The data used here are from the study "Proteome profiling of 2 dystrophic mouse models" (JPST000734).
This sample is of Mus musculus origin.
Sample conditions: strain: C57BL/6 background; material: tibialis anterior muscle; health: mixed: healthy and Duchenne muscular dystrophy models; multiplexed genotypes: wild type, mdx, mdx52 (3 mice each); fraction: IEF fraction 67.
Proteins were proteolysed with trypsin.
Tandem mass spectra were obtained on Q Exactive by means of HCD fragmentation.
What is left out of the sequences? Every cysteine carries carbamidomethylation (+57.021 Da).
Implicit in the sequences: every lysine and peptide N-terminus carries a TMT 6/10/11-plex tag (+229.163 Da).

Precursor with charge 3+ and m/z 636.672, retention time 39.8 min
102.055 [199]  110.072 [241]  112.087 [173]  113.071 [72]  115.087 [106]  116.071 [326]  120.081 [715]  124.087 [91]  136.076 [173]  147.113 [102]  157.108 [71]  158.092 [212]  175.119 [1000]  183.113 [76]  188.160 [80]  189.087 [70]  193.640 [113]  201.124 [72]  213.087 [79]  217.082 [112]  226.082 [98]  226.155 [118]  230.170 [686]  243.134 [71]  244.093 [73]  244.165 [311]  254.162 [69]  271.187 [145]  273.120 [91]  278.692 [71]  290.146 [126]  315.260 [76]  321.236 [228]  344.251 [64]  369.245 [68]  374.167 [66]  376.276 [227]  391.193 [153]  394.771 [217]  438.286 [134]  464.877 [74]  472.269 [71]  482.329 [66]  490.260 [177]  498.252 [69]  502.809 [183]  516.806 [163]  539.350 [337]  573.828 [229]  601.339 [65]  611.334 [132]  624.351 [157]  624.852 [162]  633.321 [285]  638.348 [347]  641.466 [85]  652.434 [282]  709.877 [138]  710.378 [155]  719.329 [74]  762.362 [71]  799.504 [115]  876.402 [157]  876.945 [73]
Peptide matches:
- RIGIFSENEE[Methyl]VTDR - strong
Elemental formula: C79[13C]4H135N22[15N]O28; Theoretical neutral mass: 1906.9951 Da; Explained intensity: 62%; Bond coverage: 9 of 13; From protein: Sarcoplasmic/endoplasmic reticulum calcium ATPase 1 (Atp2a1, Q8R429); Taxon: Mus musculus; Measured neutral mass: 1906.994 Da; Stretches of unproven order: I2-G3, I4-E7
Marked peaks: 175.12 y1, 120.08 imm F, 230.17 whole tag, 638.35 b9 2+, 539.35 b3-NH3, 633.32 y5, 652.43 b4-NH3, 573.83 b8 2+, 158.09 y1-NH3, 102.06 imm E, 490.26 y4, 112.09 imm R-NH3, 516.81 b7 2+, 876.40 y7, 710.38 b10 2+ M+1, 391.19 y3, 709.88 b10 2+, 290.15 y2, 799.50 b5-NH3, 193.64 b1 2+, 217.08 int SE, 226.08 int EN-H2O, 273.12 y2-NH3, 183.11 int VT-H2O, 244.09 int EN, 201.12 int VT, 157.11 y1-H2O, 762.36 y6, 243.13 int E[Methyl]V, 278.69 b3 2+, 189.09 int SE-CO, 482.33 b2-NH3, 374.17 y3-NH3